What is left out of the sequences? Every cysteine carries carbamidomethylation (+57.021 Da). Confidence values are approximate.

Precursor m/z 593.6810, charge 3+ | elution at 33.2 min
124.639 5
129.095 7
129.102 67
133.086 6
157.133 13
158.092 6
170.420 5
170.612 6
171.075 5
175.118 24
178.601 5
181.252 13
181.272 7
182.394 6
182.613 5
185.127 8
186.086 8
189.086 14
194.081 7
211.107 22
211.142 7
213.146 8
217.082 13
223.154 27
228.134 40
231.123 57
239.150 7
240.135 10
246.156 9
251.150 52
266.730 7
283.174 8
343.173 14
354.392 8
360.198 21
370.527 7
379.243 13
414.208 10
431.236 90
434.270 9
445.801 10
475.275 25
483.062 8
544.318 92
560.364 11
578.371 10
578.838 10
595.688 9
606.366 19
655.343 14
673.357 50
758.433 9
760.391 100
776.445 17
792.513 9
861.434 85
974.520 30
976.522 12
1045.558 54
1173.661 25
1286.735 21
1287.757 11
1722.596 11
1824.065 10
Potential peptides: {"VQKHLKALTSELANAR": 0.99}
Modifications: none | Elemental formula: C77H135N25O23 | Mass error: +2.8 ppm | Share of listed intensity explained: 72% | Bonds covered: 13 of 15 | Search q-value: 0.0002 | From protein: Moesin (Msn, P26041) | Location: 518-533 | Protein's organism: Mus musculus | Precursor neutral mass: 1778.021 Da
What each peak is: int(AL-CO) 157.133, y(1)-NH3 158.092, int(TS-H2O) 171.075, y(1) 175.118, int(AL) 185.127, int(AN) 186.086, int(TS) 189.086, b(2)-NH3 211.107, int(SE) 217.082, int(HL-CO) 223.154, b(2) 228.134, y(2) 246.156, int(HL) 251.150, y(3)-NH3 343.173, y(3) 360.198, int(KHL) 379.243, y(4)-NH3 414.208, y(4) 431.236, b(4)-H2O 475.275, y(5) 544.318, a(5) 578.371, b(5) 606.366, y(6)-H2O 655.343, y(6) 673.357, b(14)-H2O 2+ 758.433, y(7) 760.391, y(14) 2+ 776.445, y(8) 861.434, y(9) 974.520, y(10) 1045.558, y(11) 1173.661, y(12) 1286.735

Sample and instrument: The biological material was derived from Mus musculus. The proteins underwent trypsin digestion. MS used: Q Exactive.